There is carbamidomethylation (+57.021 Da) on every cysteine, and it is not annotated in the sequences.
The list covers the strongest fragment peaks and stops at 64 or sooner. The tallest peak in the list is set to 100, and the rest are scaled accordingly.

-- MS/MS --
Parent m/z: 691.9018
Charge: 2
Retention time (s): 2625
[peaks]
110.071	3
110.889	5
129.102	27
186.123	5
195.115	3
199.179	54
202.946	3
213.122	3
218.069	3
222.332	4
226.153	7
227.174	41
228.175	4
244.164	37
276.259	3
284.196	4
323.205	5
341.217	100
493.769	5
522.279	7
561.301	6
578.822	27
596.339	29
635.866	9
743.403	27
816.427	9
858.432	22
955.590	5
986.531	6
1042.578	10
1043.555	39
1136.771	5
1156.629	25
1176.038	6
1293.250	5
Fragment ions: 129.102 y1-H2O; 186.123 internal GK; 199.179 a2; 226.153 y2-H2O; 227.174 b2; 228.175 b2 13C; 244.164 y2; 284.196 internal LLG; 323.205 y3-H2O; 341.217 y3; 493.769 y9 2+; 522.279 y10 2+; 578.822 y11 2+; 596.339 y6; 743.403 y7; 858.432 y8; 986.531 y9; 1042.578 b10; 1043.555 y10; 1156.629 y11
ID: LLLGKDFPASPPK (0.99)
Monoisotopic mass: 1381.7969 Da
Precursor error: -5.7 ppm
Intensity explained: 87%
Bond coverage: 8 of 12
Protein: Ubiquitin-conjugating enzyme E2 S (UBE2S, Q16763)
Observed mass: 1381.789 Da
Order taken from the database: P8-S10, P12-K13

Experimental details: Biological source: Homo sapiens. Cleaved with trypsin. Fragmentation used: HCD.